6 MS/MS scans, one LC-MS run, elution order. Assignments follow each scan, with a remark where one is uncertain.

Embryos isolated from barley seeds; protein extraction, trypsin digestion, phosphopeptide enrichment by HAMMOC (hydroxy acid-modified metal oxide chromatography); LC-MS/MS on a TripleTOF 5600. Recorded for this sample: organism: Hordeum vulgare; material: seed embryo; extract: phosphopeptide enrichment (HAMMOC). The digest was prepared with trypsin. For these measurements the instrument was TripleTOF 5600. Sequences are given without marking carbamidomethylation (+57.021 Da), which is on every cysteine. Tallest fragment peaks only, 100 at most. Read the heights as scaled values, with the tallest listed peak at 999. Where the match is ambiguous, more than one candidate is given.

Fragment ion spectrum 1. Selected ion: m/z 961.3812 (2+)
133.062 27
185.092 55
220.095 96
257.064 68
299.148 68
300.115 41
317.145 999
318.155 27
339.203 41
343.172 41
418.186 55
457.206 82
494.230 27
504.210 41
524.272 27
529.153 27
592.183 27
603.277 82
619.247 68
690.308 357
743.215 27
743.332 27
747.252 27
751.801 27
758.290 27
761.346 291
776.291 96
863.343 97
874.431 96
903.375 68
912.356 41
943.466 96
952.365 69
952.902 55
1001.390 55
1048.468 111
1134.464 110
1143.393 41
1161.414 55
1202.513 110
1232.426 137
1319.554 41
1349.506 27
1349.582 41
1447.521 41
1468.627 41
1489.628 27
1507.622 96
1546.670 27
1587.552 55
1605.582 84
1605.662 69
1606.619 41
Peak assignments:
133.06,y1
220.10,y2
317.15,y3
418.19,y4
603.28,y6
690.31,y7
761.35,y8
874.43,y9
743.22,b7
1161.41,b11
1232.43,b12
1447.52,b14
1605.58,b16
300.12,y3-NH3
457.21,y5-H2O
743.33,y8-H2O
943.47,y10-H2O
776.29,b8-H3PO4
1143.39,b11-H2O
1134.46,b12-H3PO4
1349.58,b14-H3PO4
1507.62,b16-H3PO4
952.37,p-H2O^2
185.09,PS internal
Top hit: NASTS(+79.97)SDMSSLASQGTPSN
Probability: 0.30
Other possibilities: NAS(+79.97)TSSDMSSLASQGTPSN, 0.30; NASTSS(+79.97)DMSSLASQGTPSN, 0.25; NAST(+79.97)SSDMSSLASQGTPSN, 0.10
These differ only in where the modification sits.
Neutral mass: 1920.748 Da

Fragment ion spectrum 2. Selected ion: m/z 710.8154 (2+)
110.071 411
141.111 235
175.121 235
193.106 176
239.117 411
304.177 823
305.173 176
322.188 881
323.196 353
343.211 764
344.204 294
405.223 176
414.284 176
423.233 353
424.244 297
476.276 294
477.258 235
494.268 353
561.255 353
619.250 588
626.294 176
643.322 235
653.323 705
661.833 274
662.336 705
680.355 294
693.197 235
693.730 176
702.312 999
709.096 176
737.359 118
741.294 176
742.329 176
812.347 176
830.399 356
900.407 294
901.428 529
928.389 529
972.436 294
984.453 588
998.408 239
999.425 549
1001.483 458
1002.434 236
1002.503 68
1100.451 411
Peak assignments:
175.12,y1
343.21,y3
741.29,y7
998.41,y10
322.19,b3
423.23,b4
494.27,b5
737.36,b8
643.32,y7-H3PO4
900.41,y10-H3PO4
1001.48,y11-H3PO4
304.18,b3-H2O
405.22,b4-H2O
662.34,b7-H2O
661.83,p-H3PO4^2
702.31,p-NH3^2
110.07,immonium H
Top hit: ALHTAGEGSSS(+79.97)PAR
Probability: 0.75
Other possibilities: ALHTAGEGSS(+79.97)SPAR, 0.10; ALHTAGEGS(+79.97)SSPAR, 0.10
These differ only in where the modification sits.
Neutral mass: 1419.616 Da

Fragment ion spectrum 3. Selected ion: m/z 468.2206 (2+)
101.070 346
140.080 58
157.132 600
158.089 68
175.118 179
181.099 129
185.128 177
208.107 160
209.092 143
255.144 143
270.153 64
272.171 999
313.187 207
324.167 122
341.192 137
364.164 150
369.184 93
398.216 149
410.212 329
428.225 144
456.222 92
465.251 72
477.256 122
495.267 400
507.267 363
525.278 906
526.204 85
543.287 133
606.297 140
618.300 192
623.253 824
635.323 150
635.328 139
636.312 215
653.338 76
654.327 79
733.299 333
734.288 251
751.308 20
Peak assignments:
175.12,y1
272.17,y2
526.20,y4
623.25,y5
751.31,y6
185.13,b2
313.19,b3
255.14,y2-NH3
341.19,y3-H3PO4
428.23,y4-H3PO4
525.28,y5-H3PO4
653.34,y6-H3PO4
733.30,y6-H2O
734.29,y6-NH3
157.13,a2
101.07,immonium Q
Top hit: AIQPSS(+79.97)PR
Probability: 0.98
Modified residues: phosphorylation on S6 | Neutral mass: 934.427 Da

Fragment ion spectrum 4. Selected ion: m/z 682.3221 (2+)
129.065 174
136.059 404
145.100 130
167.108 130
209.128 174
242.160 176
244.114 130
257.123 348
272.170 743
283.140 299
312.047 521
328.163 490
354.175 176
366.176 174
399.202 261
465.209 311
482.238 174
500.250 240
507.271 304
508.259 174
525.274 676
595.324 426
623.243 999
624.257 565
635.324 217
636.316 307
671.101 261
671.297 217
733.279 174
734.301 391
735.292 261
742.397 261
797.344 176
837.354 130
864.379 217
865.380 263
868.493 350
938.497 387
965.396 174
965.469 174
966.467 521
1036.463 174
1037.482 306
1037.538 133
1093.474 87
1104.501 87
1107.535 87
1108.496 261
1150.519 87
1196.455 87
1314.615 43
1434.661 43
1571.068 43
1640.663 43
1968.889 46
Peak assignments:
272.17,y2
623.24,y5
1036.46,y9
1107.54,y10
129.07,b2
257.12,b3
328.16,b4
399.20,b5
500.25,b6
525.27,y5-H3PO4
734.30,y6-NH3
938.50,y9-H3PO4
482.24,b6-H2O
595.32,b7-H2O
Top hit: AGQAATIQPSS(+79.97)PR
Probability: 0.90
Other possibilities: AGQAATIQPS(+79.97)SPR, 0.05
These differ only in where the modification sits.
Modified residues: phosphorylation on S11 | Neutral mass: 1362.630 Da

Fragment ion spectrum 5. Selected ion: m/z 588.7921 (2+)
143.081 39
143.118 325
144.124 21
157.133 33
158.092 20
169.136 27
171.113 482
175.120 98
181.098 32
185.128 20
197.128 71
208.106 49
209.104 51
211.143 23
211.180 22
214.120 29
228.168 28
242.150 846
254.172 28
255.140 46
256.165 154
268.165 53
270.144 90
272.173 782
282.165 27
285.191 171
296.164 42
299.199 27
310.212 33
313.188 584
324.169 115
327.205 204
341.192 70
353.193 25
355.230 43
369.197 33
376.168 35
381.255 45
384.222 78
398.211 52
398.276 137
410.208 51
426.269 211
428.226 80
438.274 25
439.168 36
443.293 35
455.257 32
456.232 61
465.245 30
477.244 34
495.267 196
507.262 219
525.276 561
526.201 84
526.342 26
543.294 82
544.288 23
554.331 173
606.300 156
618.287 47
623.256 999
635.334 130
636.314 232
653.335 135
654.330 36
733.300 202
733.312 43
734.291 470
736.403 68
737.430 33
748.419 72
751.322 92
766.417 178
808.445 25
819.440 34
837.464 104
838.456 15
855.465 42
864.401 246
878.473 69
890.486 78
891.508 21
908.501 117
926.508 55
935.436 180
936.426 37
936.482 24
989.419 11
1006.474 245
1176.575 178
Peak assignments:
175.12,y1
272.17,y2
439.17,y3
526.20,y4
623.26,y5
751.32,y6
864.40,y7
935.44,y8
1006.47,y9
171.11,b2
242.15,b3
313.19,b4
426.27,b5
554.33,b6
158.09,y1-NH3
341.19,y3-H3PO4
428.23,y4-H3PO4
525.28,y5-H3PO4
653.34,y6-H3PO4
733.30,y6-H2O
734.29,y6-NH3
766.42,y7-H3PO4
837.46,y8-H3PO4
908.50,y9-H3PO4
143.12,a2
285.19,a4
398.28,a5
1176.58,p
143.08,AA internal
157.13,AI-CO internal
185.13,AI internal
256.17,AAI internal
Top hit: AVAAIQPSS(+79.97)PR
Probability: 0.99
Modified residues: phosphorylation on S9 | Neutral mass: 1175.570 Da

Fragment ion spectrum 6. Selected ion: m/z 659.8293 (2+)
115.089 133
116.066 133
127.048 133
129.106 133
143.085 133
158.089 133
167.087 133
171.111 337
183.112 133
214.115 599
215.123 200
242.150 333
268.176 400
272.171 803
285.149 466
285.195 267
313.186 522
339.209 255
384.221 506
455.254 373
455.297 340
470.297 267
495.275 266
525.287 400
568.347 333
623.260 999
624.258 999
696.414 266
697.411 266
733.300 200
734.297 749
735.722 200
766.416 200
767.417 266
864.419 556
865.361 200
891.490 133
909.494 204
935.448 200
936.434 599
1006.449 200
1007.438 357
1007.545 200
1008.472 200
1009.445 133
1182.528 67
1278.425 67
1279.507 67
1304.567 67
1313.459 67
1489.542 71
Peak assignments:
272.17,y2
623.26,y5
935.45,y8
214.12,b3
313.19,b4
384.22,b5
455.25,b6
568.35,b7
696.41,b8
158.09,y1-NH3
525.29,y5-H3PO4
733.30,y6-H2O
734.30,y6-NH3
766.42,y7-H3PO4
1007.55,y10-H3PO4
115.09,a2
171.11,AV internal
242.15,IQ internal
Top hit: AAAVAAIQPSS(+79.97)PR
Probability: 0.90
Other possibilities: AAAVAAIQPS(+79.97)SPR, 0.05
These differ only in where the modification sits.
Modified residues: phosphorylation on S11 | Neutral mass: 1317.644 Da